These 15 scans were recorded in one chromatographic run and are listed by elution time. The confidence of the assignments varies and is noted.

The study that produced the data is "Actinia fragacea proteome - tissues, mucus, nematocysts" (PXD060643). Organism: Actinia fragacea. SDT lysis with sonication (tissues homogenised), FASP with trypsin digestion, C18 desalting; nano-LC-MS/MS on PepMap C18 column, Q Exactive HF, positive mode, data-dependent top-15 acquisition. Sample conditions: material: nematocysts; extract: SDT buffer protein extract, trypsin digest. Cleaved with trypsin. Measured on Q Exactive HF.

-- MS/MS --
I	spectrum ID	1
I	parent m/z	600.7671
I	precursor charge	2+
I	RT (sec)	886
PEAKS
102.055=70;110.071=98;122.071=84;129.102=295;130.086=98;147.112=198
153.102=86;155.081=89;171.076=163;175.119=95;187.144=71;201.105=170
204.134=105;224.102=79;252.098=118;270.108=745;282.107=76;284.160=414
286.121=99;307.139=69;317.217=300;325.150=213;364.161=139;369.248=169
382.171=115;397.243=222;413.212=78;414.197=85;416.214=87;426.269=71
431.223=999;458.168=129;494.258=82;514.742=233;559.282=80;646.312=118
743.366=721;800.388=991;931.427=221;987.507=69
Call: DGPMGPSGAP(ox)GNK, probability 70%
Fragment matches: y1-H2O at 129.102 | y1-NH3 at 130.086 | y1 at 147.112 | internal-GP at 155.081 | internal-P(ox)G at 171.076 | b3-H2O at 252.098 | b3 at 270.108 | internal-GPM at 286.121 | y4-H2O at 413.212 | y4-NH3 at 414.197 | y4 at 431.223 | b5 at 458.168 | y11++ at 514.742 | y6 at 559.282 | y7 at 646.312 | y8 at 743.366 | y9 at 800.388 | y10 at 931.427

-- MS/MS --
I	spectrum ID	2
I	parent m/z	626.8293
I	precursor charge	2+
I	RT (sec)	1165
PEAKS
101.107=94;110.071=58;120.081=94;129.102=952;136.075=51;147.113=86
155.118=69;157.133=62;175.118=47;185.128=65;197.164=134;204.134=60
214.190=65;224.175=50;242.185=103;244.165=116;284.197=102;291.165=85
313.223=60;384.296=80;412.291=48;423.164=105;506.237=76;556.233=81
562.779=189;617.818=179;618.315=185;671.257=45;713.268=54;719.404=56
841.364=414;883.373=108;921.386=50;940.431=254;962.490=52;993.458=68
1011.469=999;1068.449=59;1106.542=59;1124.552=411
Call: KIAVGIDNESGK with a sodium ion in place of a proton (+21.982 Da) (unlocalised), probability 90%
Fragment matches: a1 at 101.107 | y1-H2O at 129.102 | y1 at 147.113 | internal-IA-CO at 157.133 | internal-IA at 185.128 | y2 at 204.134 | a2 at 214.190 | b2-H2O at 224.175 | b2 at 242.185 | internal-IAV at 284.197 | y3 at 291.165 | b3 at 313.223 | a4 at 384.296 | b4 at 412.291 | y10++ at 506.237 | y11++ at 562.779 | precursor-H2O++ at 617.818 | precursor-NH3++ at 618.315 | y6 at 671.257 | b7 at 719.404 | y8 at 841.364 | y9 at 940.431 | b9 at 962.490 | y10-H2O at 993.458 | y10 at 1011.469 | b11 at 1106.542 | y11 at 1124.552

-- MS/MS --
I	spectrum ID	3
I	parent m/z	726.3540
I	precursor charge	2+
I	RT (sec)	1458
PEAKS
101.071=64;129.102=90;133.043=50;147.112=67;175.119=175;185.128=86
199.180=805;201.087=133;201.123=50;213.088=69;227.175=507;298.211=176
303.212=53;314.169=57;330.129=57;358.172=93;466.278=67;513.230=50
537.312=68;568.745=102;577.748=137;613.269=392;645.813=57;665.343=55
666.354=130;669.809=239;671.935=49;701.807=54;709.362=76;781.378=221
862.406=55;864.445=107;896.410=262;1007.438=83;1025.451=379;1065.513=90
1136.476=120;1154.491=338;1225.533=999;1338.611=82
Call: LLAEEDDE(me)GYKR, probability 50%
Fragment matches: y1 at 175.119 | internal-LA at 185.128 | a2 at 199.180 | internal-AE at 201.087 | b2 at 227.175 | b3 at 298.211 | y2 at 303.212 | internal-LAE at 314.169 | internal-AEE at 330.129 | y3 at 466.278 | y8++ at 513.230 | y9-H2O++ at 568.745 | y9++ at 577.748 | y10++ at 613.269 | y5 at 666.354 | y11++ at 669.809 | y6 at 781.378 | y7 at 896.410 | y8-H2O at 1007.438 | y8 at 1025.451 | y9-H2O at 1136.476 | y9 at 1154.491 | y10 at 1225.533 | y11 at 1338.611

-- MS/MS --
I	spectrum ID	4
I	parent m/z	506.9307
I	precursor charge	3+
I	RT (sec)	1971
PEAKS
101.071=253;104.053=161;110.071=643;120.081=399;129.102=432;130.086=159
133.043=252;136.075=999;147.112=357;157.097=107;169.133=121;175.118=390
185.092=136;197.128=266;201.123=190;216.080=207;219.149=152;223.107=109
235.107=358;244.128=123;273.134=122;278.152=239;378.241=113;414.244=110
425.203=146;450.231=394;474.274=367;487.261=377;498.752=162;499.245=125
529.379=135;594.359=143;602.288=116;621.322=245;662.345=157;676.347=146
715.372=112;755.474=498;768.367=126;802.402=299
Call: SPKPIASC(cam)AMPVMK isolated at M+2, probability 99%
Elemental formula: C65H113N17O18S3
Fragment matches: immonium M at 104.053 | y1-H2O at 129.102 | y1-NH3 at 130.086 | immonium C(cam) at 133.043 | y1 at 147.112 | b3++ at 157.097 | b2 at 185.092 | y2 at 278.152 | y4 at 474.274 | b6 at 594.359 | y6 at 676.347 | y13++ at 715.372

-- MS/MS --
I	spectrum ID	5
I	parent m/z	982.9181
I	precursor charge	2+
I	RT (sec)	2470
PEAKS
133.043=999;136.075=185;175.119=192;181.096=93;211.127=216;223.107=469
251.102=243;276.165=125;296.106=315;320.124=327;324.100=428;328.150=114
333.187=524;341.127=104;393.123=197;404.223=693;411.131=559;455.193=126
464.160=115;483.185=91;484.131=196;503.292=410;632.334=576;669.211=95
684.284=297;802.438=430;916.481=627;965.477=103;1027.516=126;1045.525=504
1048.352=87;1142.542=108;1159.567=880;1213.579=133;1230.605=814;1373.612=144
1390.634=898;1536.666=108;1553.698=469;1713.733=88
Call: SYC(cam)YC(cam)ANENGIEVAGTR isolated at M+1, probability 99%
Elemental formula: C80H122N24O30S2
Fragment matches: immonium C(cam) at 133.043 | immonium Y at 136.075 | y1 at 175.119 | a2 at 223.107 | b2 at 251.102 | y2 at 276.165 | internal-YC(cam)-CO at 296.106 | internal-YC(cam) at 324.100 | y3 at 333.187 | b3-H2O at 393.123 | y4 at 404.223 | b3 at 411.131 | internal-C(cam)YC(cam) at 484.131 | y5 at 503.292 | y6 at 632.334 | y8 at 802.438 | y9 at 916.481 | y10-H2O at 1027.516 | y10 at 1045.525 | b8 at 1048.352 | y11-NH3 at 1142.542 | y11 at 1159.567 | y12-NH3 at 1213.579 | y12 at 1230.605 | y13-NH3 at 1373.612 | y13 at 1390.634 | y14-NH3 at 1536.666 | y14 at 1553.698 | y15 at 1713.733

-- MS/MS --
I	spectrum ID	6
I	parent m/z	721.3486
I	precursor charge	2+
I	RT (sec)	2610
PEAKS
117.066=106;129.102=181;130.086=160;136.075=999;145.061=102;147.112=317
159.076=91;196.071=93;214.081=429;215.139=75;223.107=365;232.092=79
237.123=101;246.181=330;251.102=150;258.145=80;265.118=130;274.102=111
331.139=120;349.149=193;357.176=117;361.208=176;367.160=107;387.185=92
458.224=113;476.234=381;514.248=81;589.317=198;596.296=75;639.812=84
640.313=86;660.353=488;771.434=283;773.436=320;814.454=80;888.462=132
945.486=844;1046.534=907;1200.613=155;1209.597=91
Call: GSSYTGDIAIDDVK isolated at M+1, probability 99%
Elemental formula: C61H97N15O25
Fragment matches: a2 at 117.066 | y1-H2O at 129.102 | y1-NH3 at 130.086 | immonium Y at 136.075 | b2 at 145.061 | y1 at 147.112 | internal-TG at 159.076 | b3-H2O at 214.081 | internal-SY-CO at 223.107 | b3 at 232.092 | internal-YT-CO at 237.123 | y2 at 246.181 | internal-SY at 251.102 | internal-YT at 265.118 | internal-TGD at 274.102 | internal-GDIA at 357.176 | y3 at 361.208 | internal-TGDI at 387.185 | y4-H2O at 458.224 | y4 at 476.234 | y5 at 589.317 | y11-H2O++ at 596.296 | y12-H2O++ at 639.812 | y12-H2O++ isotope at 640.313 | y6 at 660.353 | y7 at 773.436 | y8 at 888.462 | y9 at 945.486 | y10 at 1046.534 | y11 at 1209.597

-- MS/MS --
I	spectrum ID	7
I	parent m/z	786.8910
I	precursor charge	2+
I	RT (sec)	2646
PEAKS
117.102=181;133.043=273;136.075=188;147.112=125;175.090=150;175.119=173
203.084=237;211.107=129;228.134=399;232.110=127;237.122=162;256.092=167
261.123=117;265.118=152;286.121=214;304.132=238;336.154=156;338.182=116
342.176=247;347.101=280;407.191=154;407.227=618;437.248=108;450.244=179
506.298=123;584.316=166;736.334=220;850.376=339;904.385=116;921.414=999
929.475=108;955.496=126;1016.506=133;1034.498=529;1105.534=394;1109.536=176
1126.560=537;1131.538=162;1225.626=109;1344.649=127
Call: VQNVDSPYYVPYK isolated at M+1, probability 99%
Elemental formula: C74H106N16O22
Fragment matches: immonium Y at 136.075 | y1 at 147.112 | b2-NH3 at 211.107 | b2 at 228.134 | b3 at 342.176 | y3 at 407.227 | y4 at 506.298 | y7 at 929.475 | y8 at 1016.506 | y9 at 1131.538 | y11 at 1344.649

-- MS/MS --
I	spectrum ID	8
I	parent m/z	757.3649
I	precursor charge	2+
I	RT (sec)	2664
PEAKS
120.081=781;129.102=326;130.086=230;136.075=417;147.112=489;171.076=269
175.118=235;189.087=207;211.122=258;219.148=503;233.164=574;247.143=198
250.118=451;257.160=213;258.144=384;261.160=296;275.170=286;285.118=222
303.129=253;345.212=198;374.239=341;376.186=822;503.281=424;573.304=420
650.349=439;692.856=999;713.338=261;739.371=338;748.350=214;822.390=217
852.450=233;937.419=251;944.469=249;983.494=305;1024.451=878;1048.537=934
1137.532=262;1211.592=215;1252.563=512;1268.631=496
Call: IFDISDTETQTSR isolated at M+1, probability 99%
Elemental formula: C63H101N17O26
Fragment matches: immonium F at 120.081 | y1 at 175.118 | a2 at 233.164 | b2 at 261.160 | b3 at 376.186 | precursor-NH3++ at 748.350 | y7 at 822.390 | y8 at 937.419 | y9 at 1024.451 | y10 at 1137.532 | y11 at 1252.563

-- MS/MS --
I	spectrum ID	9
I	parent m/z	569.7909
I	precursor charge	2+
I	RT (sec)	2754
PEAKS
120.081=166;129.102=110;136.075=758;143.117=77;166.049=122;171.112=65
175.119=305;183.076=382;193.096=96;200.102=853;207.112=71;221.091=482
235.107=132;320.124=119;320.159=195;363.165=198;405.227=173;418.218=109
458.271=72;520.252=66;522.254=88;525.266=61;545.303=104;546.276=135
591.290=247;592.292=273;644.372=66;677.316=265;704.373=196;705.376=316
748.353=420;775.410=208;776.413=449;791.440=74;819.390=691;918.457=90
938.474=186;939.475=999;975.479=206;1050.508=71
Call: AQYAIADMVR isolated at M+1, probability 99%
Elemental formula: C49H80N14O15S
Fragment matches: immonium Y at 136.075 | y1 at 175.119 | b2-NH3 at 183.076 | b2 at 200.102 | b3 at 363.165 | y3 at 405.227 | y4 at 520.252 | y5 at 591.290 | y5 isotope at 592.292 | y6 at 704.373 | y6 isotope at 705.376 | y7 at 775.410 | y7 isotope at 776.413 | y8 at 938.474 | y8 isotope at 939.475

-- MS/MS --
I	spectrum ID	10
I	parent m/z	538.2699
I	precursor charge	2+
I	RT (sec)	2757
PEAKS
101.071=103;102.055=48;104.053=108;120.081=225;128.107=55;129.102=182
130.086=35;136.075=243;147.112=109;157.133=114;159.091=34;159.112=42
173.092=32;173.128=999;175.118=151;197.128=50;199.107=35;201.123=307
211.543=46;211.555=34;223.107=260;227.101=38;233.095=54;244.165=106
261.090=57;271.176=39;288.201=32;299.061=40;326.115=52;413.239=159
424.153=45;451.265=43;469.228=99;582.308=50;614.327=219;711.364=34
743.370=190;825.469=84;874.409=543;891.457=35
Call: TVMEYYLR isolated at M+1, probability 99%
Elemental formula: C49H75N11O14S
Fragment matches: immonium E at 102.055 | immonium M at 104.053 | immonium Y at 136.075 | a2 at 173.128 | y1 at 175.118 | b2 at 201.123 | internal-ME-CO at 233.095 | internal-ME at 261.090 | y2-NH3 at 271.176 | y2 at 288.201 | internal-MEY at 424.153 | y3 at 451.265 | y4 at 614.327 | y5 at 743.370 | y6 at 874.409

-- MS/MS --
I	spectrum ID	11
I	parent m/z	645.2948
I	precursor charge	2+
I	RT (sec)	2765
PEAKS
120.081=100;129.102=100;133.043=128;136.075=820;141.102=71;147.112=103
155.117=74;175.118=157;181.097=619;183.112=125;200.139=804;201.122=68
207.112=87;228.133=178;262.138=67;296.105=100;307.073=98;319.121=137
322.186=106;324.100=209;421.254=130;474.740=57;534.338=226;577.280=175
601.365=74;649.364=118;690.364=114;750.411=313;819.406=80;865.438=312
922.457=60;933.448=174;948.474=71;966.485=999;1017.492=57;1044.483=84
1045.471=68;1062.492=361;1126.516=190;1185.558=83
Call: not identified

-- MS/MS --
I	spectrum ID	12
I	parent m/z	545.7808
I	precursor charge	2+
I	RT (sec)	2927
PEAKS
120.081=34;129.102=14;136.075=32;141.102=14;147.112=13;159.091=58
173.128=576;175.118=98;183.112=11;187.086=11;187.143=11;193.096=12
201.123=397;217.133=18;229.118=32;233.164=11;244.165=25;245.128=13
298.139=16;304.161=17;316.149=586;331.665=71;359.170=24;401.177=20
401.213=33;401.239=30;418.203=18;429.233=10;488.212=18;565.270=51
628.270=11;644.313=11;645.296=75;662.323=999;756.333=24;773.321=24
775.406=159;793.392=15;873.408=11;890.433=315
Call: SLDIPFNER, probability 99%
Elemental formula: C48H75N13O16
Cleavage: one end was not made by the enzyme
Fragment matches: immonium F at 120.081 | a2 at 173.128 | y1 at 175.118 | b2-H2O at 183.112 | b2 at 201.123 | internal-PF-CO at 217.133 | internal-LD at 229.118 | internal-PF at 245.128 | b3-H2O at 298.139 | y2 at 304.161 | b3 at 316.149 | y5++ at 331.665 | internal-PFN at 359.170 | y3-NH3 at 401.177 | a4 at 401.239 | y3 at 418.203 | b4 at 429.233 | internal-PFNE at 488.212 | y4 at 565.270 | y5-H2O at 644.313 | y5-NH3 at 645.296 | y5 at 662.323 | y6 at 775.406 | y7-NH3 at 873.408 | y7 at 890.433

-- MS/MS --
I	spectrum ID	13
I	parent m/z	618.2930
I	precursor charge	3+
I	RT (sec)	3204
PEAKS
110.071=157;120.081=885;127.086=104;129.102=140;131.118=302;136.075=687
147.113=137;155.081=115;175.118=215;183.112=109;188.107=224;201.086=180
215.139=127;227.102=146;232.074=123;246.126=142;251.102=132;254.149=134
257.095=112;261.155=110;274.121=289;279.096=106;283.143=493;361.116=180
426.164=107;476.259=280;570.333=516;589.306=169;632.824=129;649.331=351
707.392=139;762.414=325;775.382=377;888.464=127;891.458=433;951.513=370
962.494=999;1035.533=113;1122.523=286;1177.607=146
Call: FYDYSPEPFHPLQGR, probability 99%
Elemental formula: C88H117N21O24
Cleavage: one end was not made by the enzyme
Fragment matches: immonium H at 110.071 | immonium F at 120.081 | immonium Y at 136.075 | y1 at 175.118 | internal-PE at 227.102 | internal-YS at 251.102 | internal-YD at 279.096 | a2 at 283.143 | b3 at 426.164 | y8++ at 476.259 | y5 at 570.333 | y10++ at 589.306 | y11++ at 632.824 | y6 at 707.392 | y8 at 951.513 | y10 at 1177.607

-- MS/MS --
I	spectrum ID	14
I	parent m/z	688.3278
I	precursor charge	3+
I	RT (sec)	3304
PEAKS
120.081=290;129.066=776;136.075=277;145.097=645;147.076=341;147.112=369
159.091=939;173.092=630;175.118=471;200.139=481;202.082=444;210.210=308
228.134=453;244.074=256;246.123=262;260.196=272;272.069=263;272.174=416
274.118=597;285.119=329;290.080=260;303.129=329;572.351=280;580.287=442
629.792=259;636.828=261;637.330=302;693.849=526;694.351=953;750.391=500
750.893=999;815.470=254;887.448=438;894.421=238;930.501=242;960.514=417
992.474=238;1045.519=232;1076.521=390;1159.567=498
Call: EC(cam)SWININDDKDNGLIR isolated at M+1, probability 99%
Elemental formula: C86H136N26O31S
Fragment matches: immonium W at 159.091 | y1 at 175.118 | b2-H2O at 272.069 | b2 at 290.080 | y5 at 572.351 | y10++ at 580.287 | y11++ at 636.828 | y11++ isotope at 637.330 | y12++ at 693.849 | y12++ isotope at 694.351 | y13++ at 750.391 | y13++ isotope at 750.893 | y7 at 815.470 | y8 at 930.501 | y9 at 1045.519 | y10 at 1159.567

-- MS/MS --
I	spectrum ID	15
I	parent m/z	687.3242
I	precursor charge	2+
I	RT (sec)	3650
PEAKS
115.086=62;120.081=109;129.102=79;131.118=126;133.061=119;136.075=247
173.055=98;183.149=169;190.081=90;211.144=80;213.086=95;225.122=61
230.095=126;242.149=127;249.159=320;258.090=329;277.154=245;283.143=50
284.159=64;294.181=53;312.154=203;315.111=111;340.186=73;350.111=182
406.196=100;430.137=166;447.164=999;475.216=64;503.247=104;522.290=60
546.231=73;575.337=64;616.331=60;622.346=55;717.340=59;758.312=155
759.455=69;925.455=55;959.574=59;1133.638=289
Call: YIEPIPDVPC(cam)GN, probability 99%
Elemental formula: C61H92N14O20S
Cleavage: one end was not made by the enzyme
Fragment matches: y1 at 133.061 | immonium Y at 136.075 | y2-NH3 at 173.055 | internal-PI-CO at 183.149 | y2 at 190.081 | internal-PI at 211.144 | internal-PD at 213.086 | internal-PC(cam)-CO at 230.095 | a2 at 249.159 | internal-PC(cam) at 258.090 | b2 at 277.154 | internal-PDV at 312.154 | internal-PC(cam)G at 315.111 | internal-IEP at 340.186 | y3 at 350.111 | b3 at 406.196 | y4-NH3 at 430.137 | y4 at 447.164 | b4 at 503.247 | internal-PIPDV at 522.290 | y5 at 546.231 | b5 at 616.331 | y7 at 758.312